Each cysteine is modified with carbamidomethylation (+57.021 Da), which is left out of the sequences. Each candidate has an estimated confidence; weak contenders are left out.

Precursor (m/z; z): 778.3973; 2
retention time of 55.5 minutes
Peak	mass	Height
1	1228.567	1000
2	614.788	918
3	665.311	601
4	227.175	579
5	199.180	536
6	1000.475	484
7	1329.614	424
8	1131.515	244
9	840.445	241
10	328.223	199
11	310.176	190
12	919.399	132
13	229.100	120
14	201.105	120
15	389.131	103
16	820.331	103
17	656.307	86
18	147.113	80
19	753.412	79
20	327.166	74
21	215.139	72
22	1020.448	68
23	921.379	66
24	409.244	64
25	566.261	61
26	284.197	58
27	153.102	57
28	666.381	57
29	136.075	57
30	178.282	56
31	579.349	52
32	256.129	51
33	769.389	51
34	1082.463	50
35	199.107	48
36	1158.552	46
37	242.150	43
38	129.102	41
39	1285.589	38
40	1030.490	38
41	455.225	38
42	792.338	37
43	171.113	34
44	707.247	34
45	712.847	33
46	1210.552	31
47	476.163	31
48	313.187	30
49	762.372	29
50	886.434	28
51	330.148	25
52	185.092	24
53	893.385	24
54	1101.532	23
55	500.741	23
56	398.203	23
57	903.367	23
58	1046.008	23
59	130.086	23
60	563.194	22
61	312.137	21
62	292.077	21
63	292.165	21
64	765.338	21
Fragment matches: 147.113 (y1 +K); 310.176 (y2 +Y); 409.244 (y3 +V); 579.349 (y5 +GI); 666.381 (y6 +S); 753.412 (y7 +S); 840.445 (y8 +S); 1000.475 (y9 +C); 500.741 (y9^2); 1131.515 (y10 +M); 566.261 (y10^2); 1228.567 (y11 +P); 614.788 (y11^2); 1329.614 (y12 +T); 665.311 (y12^2); 227.175 (b2 +II); 328.223 (b3 +T); 129.102 (y1-H2O); 130.086 (y1-NH3); 292.165 (y2-H2O); 1210.552 (y11-H2O); 656.307 (y12-H2O^2); 712.847 (y13-H2O^2); 199.180 (a2); 769.389 (precursor-H2O^2); 171.113 (GI internal); 199.107 (TP internal); 201.105 (PM-CO internal); 215.139 (IT internal); 229.100 (PM internal); 292.077 (MC internal); 312.137 (TPM-H2O internal); 330.148 (TPM internal); 389.131 (PMC internal); 476.163 (PMCS internal); 563.194 (PMCSS internal); 136.075 (imm(Y))
Match: IITPMCSSSGIVYK
Estimated probability: 0.99
Modified residues: only the fixed ones
Error: +0.9 ppm
Bonds covered: 11 of 13
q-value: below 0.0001
Taxon: Homo sapiens

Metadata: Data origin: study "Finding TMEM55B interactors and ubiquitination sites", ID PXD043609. The sample analysed here came from Homo sapiens. Experimental condition: strain: U2OS; material: cells; genotype: overexpression of TMEM55B-GFP; extract: GFP immunoprecipitation, gel bands. The digesting enzyme was trypsin. The spectra come from Orbitrap Fusion Lumos, and fragmentation was by HCD.